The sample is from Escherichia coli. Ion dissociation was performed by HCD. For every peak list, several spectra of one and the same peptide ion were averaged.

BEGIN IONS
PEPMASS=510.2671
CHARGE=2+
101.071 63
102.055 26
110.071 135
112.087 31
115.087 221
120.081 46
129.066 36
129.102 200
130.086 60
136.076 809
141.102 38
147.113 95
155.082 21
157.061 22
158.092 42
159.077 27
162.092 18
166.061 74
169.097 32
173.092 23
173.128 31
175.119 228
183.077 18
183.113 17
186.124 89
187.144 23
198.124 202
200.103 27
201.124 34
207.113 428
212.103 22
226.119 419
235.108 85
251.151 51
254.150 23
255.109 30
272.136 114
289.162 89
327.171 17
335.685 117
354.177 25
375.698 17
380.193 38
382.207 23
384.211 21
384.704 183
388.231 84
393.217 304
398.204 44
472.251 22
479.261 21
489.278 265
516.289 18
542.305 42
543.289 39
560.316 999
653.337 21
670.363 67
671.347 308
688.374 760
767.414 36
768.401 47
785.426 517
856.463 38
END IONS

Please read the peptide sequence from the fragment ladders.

The precursor at m/z 510.2671 with charge 2+ has a neutral mass of 1018.520 Da.

Beginning at water plus a proton (19.018), read the y ions from the C-terminus:
y1 175.119: +156.101 = R
y2 289.162: +114.043 = N
y3 388.231: +99.069 = V
y4 489.278: +101.047 = T
y5 560.316: +71.038 = A
y6 688.374: +128.058 = Q
y7 785.426: +97.052 = P
y8 856.463: +71.037 = A
Whole peptide (MH+) minus the last y ion: 163.06 = Y

Match: YAPQATVNR, calculated mass 1018.520 Da.

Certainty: firm, 99%
Ion assignments: 101.071 -> immonium Q | 112.087 -> immonium R-NH3 | 136.076 -> immonium Y | 141.102 -> int(AP-CO) | 155.082 -> int(AT-H2O) | 158.092 -> y1-NH3 | 169.097 -> int(AP) | 173.092 -> int(AT) | 173.128 -> int(TV-CO) | 175.119 -> y1 | 183.113 -> int(TV-H2O) | 198.124 -> int(PQ-CO) | 200.103 -> int(QA) | 201.124 -> int(TV) | 207.113 -> a2 | 226.119 -> int(PQ) | 235.108 -> b2 | 272.136 -> y2-NH3 | 289.162 -> y2 | 335.685 -> y6-H2O++ | 384.211 -> y7-H2O++ | 384.704 -> y7-NH3++ | 388.231 -> y3 | 393.217 -> y7++ | 398.204 -> int(PQAT) | 472.251 -> y4-NH3 | 489.278 -> y4 | 542.305 -> y5-H2O | 543.289 -> y5-NH3 | 560.316 -> y5 | 670.363 -> y6-H2O | 671.347 -> y6-NH3 | 688.374 -> y6 | 767.414 -> y7-H2O | 768.401 -> y7-NH3 | 785.426 -> y7 | 856.463 -> y8